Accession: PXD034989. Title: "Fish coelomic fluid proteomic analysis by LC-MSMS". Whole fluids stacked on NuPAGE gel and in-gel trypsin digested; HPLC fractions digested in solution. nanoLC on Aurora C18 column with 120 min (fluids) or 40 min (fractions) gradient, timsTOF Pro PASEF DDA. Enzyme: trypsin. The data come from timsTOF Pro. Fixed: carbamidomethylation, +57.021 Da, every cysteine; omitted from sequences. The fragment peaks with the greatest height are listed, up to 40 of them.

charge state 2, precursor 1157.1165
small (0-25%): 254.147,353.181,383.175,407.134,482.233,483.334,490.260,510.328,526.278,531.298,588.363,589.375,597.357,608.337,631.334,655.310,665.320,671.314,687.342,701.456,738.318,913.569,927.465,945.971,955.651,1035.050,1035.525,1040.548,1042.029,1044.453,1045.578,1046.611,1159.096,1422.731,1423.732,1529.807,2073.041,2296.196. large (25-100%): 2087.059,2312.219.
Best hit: LIPVSSFFYVDSQELTINIK
Estimated confidence: fairly high, 90%
Chemical formula: C109H169N23O32 | Backbone bonds with an ion: 8 of 19 | Neutral mass: 2312.218 Da | Order taken from the database: P3-V4, Y9-D11, S12-E14, T16-K20
Annotation: b5 = 510.33; y5 = 588.36; b6 = 597.36; internal PVSSFF = 665.32; y6 = 701.46; y16²⁺ = 945.97; y18-H2O²⁺ = 1035.05; y18-NH3²⁺ = 1035.53; y9 = 1045.58; y12 = 1422.73; y12 isotope = 1423.73; y18 = 2087.06